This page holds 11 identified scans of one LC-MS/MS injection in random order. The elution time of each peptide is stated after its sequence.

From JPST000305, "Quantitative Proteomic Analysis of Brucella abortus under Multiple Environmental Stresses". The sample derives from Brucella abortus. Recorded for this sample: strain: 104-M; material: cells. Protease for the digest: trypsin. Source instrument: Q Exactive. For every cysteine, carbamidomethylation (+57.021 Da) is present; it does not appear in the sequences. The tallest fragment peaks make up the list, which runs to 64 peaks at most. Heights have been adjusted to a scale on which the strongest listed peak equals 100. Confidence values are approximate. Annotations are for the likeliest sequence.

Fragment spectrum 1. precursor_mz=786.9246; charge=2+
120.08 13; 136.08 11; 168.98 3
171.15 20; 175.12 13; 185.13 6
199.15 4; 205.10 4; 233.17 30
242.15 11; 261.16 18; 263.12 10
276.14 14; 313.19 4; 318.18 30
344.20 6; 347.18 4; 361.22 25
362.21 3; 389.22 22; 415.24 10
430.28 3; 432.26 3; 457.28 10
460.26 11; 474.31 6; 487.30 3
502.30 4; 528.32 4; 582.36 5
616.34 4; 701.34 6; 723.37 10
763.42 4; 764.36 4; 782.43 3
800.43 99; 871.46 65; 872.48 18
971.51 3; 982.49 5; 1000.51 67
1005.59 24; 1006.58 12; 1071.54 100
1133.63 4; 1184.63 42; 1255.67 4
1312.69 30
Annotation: Imm-F at 120.08, y1 at 175.12, int AL at 185.13, int FG at 205.10, a2 at 233.17, int GAL at 242.15, b2 at 261.16, int FGA at 276.14, int QAI at 313.19, b3 at 318.18, a4 at 361.22, b4 at 389.22, a5 at 474.31, y4 at 487.30, b5 at 502.30, y5 at 616.34, y7 at 800.43, y8 at 871.46, y9 at 1000.51, y10 at 1071.54, y11 at 1184.63, y12 at 1255.67, y13 at 1312.69
What it could be:
#1 LFGALAEAPSEQAIR: 99%
RT (min): 54.1

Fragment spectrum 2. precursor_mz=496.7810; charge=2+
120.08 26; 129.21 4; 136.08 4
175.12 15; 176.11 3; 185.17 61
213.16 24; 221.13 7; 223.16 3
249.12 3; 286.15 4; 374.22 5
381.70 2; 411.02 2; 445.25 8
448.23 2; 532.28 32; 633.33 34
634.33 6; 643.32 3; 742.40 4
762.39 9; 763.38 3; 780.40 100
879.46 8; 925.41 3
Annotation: Imm-F at 120.08, y1 at 175.12, a2 at 185.17, b2 at 213.16, int FT-CO at 221.13, int FT at 249.12, y2-NH3 at 286.15, y3 at 374.22, y7-H2O 2+ at 381.70, y4 at 445.25, y5 at 532.28, y6 at 633.33, y7-H2O at 762.39, y7-NH3 at 763.38, y7 at 780.40, y8 at 879.46
What it could be:
#1 LVFTSAAQR: 99%
RT (min): 34.2

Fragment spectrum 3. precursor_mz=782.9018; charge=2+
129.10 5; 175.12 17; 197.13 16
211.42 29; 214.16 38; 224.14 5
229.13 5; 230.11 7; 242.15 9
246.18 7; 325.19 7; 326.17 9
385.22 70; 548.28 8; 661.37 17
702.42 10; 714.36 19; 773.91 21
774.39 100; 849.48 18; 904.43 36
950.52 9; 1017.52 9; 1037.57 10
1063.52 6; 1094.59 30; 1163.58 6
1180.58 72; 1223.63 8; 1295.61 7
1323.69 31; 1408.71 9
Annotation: y1 at 175.12, y2-NH3 at 229.13, b3 at 385.22, b4 at 548.28, b5 at 661.37, prec-NH3 2+ at 774.39, y9 at 904.43, y10 at 1017.52, b9 at 1063.52, y11 at 1180.58, y12 at 1295.61, y13 at 1408.71
What it could be:
#1 RIDYLPSSMGAQAR: 99%
Looks chimeric with: QITQGSTFGSNVVVK [z=2] - b2 at 242.15, y2 at 246.18, y7 at 702.42, y10 at 1037.57, y11 at 1094.59, y13 at 1323.69
RT (min): 41.3

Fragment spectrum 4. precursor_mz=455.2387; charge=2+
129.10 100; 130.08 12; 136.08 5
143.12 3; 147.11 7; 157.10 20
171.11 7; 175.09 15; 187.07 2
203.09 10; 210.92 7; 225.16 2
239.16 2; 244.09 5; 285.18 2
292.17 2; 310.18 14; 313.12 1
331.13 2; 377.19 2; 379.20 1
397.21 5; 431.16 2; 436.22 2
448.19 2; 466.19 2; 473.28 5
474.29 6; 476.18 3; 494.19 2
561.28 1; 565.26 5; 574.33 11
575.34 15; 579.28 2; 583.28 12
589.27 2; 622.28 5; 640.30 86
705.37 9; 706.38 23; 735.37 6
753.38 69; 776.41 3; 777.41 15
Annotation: a2 at 129.10, Imm-Y at 136.08, int LG-CO at 143.12, y1 at 147.11, b2 at 157.10, int LG at 171.11, int GE at 187.07, int GEG at 244.09, y2-H2O at 292.17, y2 at 310.18, int GEGS at 331.13, y7 2+ at 377.19, y3-H2O at 379.20, y3 at 397.21, y4-H2O at 436.22, y5-H2O at 565.26, y5 at 583.28, y6-H2O at 622.28, y6 at 640.30, y7-H2O at 735.37, y7 at 753.38
What it could be:
#1 GVLGEGSYK: 99%
RT (min): 27.6

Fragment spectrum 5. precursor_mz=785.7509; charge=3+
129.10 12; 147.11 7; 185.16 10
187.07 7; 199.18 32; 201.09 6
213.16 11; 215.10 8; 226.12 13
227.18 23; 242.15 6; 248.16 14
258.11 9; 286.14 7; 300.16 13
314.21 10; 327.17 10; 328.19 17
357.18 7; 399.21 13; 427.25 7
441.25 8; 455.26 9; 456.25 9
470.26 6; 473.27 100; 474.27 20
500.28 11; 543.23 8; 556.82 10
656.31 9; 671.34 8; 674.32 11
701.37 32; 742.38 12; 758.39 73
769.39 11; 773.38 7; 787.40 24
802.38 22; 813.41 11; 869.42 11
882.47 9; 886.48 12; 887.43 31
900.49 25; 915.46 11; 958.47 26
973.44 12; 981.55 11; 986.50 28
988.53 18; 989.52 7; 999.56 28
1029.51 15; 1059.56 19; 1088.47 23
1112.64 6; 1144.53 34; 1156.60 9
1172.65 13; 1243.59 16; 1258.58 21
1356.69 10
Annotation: y1-H2O at 129.10, y1 at 147.11, int DA at 187.07, a2 at 199.18, int AE at 201.09, int IV at 213.16, int VD at 215.10, int PQ at 226.12, b2 at 227.18, int GAI at 242.15, y2 at 248.16, int DAA at 258.11, int VDA at 286.14, b3 at 314.21, int PQT at 327.17, int LVD at 328.19, int DGAI at 357.18, y4-H2O at 455.26, y4-NH3 at 456.25, y4 at 473.27, y6 at 701.37, y7 at 758.39, b8-H2O at 769.39, b8 at 787.40, y8-H2O at 869.42, b9-H2O at 882.47, y8 at 887.43, b9 at 900.49, y9 at 958.47, b10-H2O at 981.55, b10 at 999.56, y10 at 1029.51, b11 at 1112.64, y11 at 1144.53, y12 at 1243.59, y13 at 1356.69
What it could be:
#1 ILSMVDGAIVLVDAAEGPMPQTK: 99%
Looks chimeric with: AGFKPGEDIALGLDCAATEFFK [z=3] - y3 at 441.25, y5 at 671.34, y6 at 742.38, b8 at 802.38, y7 at 813.41, b9 at 915.46, b10 at 986.50, y9 at 1088.47, b12 at 1156.60, y11 at 1258.58
RT (min): 76.7

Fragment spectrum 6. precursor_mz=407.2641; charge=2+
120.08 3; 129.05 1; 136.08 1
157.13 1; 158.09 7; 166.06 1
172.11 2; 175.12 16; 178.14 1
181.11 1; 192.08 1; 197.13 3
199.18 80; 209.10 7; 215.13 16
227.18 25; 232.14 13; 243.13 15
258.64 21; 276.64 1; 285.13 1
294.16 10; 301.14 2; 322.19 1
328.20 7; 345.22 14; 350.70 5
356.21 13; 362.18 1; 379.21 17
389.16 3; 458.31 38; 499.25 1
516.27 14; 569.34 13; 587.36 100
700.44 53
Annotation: y1-NH3 at 158.09, y1 at 175.12, a2 at 199.18, b2 at 227.18, y2 at 232.14, int LE at 243.13, y3-NH3 at 328.20, y3 at 345.22, y4 at 458.31, y5-H2O at 569.34, y6 at 700.44
What it could be:
#1 ILELIGR: 99%
RT (min): 48.6

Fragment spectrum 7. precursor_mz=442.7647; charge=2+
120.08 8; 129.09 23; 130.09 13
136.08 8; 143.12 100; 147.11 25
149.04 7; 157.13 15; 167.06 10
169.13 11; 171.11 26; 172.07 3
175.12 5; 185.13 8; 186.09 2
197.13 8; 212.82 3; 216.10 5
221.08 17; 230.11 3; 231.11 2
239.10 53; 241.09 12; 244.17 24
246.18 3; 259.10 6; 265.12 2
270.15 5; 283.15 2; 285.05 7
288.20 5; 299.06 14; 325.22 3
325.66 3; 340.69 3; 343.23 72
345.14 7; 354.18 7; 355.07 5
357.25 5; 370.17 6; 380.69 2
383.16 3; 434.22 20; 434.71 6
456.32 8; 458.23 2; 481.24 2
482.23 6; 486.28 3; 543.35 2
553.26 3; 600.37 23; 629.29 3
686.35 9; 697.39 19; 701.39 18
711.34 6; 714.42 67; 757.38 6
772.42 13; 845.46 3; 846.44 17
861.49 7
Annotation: y1-NH3 at 130.09, a2 at 143.12, y1 at 147.11, int PV-CO at 169.13, b2 at 171.11, int NG at 172.07, int PV at 197.13, int NGS-H2O at 241.09, y2 at 246.18, int NGS at 259.10, y3-H2O at 325.22, y3 at 343.23, y4 at 456.32, y5 at 543.35, y6 at 600.37, y7-NH3 at 697.39, y7 at 714.42
What it could be:
#1 AVNGSLPVK: 99%
RT (min): 25.7

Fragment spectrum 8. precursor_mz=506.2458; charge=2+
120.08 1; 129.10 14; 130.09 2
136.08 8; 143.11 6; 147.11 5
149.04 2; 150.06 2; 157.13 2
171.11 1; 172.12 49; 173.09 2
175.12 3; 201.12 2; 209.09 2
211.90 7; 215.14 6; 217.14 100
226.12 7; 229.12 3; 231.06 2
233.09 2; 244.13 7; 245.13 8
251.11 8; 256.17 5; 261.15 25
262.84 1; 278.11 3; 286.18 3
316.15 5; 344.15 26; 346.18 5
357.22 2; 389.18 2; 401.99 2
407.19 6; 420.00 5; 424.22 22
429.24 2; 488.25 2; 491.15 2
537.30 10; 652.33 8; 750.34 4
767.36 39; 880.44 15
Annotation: y1-H2O at 129.10, y1-NH3 at 130.09, Imm-Y at 136.08, y1 at 147.11, int ID-CO at 201.12, a2 at 217.14, int ID at 229.12, int DD at 231.06, y2-NH3 at 244.13, b2 at 245.13, int YN at 278.11, int IDD at 344.15, y3-NH3 at 407.19, y3 at 424.22, y4 at 537.30, y5 at 652.33, y6-NH3 at 750.34, y6 at 767.36, y7 at 880.44
What it could be:
#1 MIDDIYNK: 99%
RT (min): 35.5

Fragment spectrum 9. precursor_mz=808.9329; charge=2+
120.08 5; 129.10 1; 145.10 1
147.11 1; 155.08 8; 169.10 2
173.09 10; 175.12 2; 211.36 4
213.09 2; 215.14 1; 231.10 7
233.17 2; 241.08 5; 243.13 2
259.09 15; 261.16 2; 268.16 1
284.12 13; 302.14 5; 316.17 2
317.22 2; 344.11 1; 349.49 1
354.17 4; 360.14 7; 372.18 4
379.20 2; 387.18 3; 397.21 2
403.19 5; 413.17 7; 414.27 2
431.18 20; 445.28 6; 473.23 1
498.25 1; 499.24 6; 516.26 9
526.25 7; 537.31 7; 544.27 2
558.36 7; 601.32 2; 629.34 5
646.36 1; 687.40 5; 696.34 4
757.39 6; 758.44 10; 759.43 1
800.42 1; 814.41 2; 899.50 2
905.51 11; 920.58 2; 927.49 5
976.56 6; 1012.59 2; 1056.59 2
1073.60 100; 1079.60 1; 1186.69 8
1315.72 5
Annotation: Imm-F at 120.08, y1-H2O at 129.10, a2 at 145.10, y1 at 147.11, b2-H2O at 155.08, int PA at 169.10, b2 at 173.09, int TE-H2O at 213.09, int EL-CO at 215.14, int TE at 231.10, int EE-H2O at 241.08, int EL at 243.13, int EE at 259.09, b3-H2O at 284.12, b3 at 302.14, int PAF at 316.17, y3 at 317.22, int EEL-H2O at 354.17, int TEE at 360.14, int EEL at 372.18, a4 at 403.19, b4-H2O at 413.17, b4 at 431.18, y4 at 445.28, int TEEL at 473.23, b5-H2O at 526.25, y10 2+ at 537.31, b5 at 544.27, y5 at 558.36, y6 at 687.40, y7 at 758.44, prec-NH3 2+ at 800.42, y8 at 905.51, y9 at 976.56, y10-NH3 at 1056.59, y10 at 1073.60, y11 at 1186.69, y12 at 1315.72
What it could be:
#1 ATEELPAFAELQGLK: 99%
RT (min): 67.9

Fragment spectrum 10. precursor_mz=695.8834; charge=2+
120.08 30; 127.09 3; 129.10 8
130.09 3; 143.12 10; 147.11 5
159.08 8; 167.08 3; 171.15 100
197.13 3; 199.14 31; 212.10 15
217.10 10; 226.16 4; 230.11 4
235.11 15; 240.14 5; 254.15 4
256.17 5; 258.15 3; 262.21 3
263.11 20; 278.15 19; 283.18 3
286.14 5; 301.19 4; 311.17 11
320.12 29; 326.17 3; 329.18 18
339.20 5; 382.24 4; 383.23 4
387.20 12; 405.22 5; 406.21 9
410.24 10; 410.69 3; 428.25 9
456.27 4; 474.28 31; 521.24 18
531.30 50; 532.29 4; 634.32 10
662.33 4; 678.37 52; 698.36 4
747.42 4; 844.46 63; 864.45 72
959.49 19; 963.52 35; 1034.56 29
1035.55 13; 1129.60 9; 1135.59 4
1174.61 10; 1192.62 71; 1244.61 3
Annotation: Imm-F at 120.08, y1-H2O at 129.10, y1-NH3 at 130.09, y1 at 147.11, a2 at 171.15, int PV at 197.13, b2 at 199.14, int GTA-H2O at 212.10, int GTA at 230.11, int VGT-H2O at 240.14, int GPV at 254.15, b3 at 256.17, int VGT at 258.15, y2 at 278.15, int VGTA at 329.18, b4-H2O at 339.20, b5-H2O at 410.24, b5 at 428.25, y4 at 474.28, y5 at 531.30, y6 at 678.37, y7 at 864.45, y8 at 963.52, y9 at 1034.56, y10 at 1135.59, y11-H2O at 1174.61, y11 at 1192.62
What it could be:
#1 VVGTAVWFGPVMK: 99%
Looks chimeric with: FDGLDPLIDQMK [z=2] - b2 at 263.11, b3 at 320.12, y3 at 406.21, y4 at 521.24, y5 at 634.32, y7 at 844.46, y8 at 959.49, y10 at 1129.60
RT (min): 64.9

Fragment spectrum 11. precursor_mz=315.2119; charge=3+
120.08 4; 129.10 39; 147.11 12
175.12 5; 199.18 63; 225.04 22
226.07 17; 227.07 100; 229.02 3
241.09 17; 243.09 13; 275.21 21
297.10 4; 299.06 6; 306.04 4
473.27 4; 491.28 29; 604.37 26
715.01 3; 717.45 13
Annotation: y1-H2O at 129.10, y1 at 147.11, a2 at 199.18, y2 at 275.21, y4-H2O at 473.27, y4 at 491.28, y5 at 604.37, y6 at 717.45
What it could be:
#1 IILITDKK: 99%
RT (min): 31.1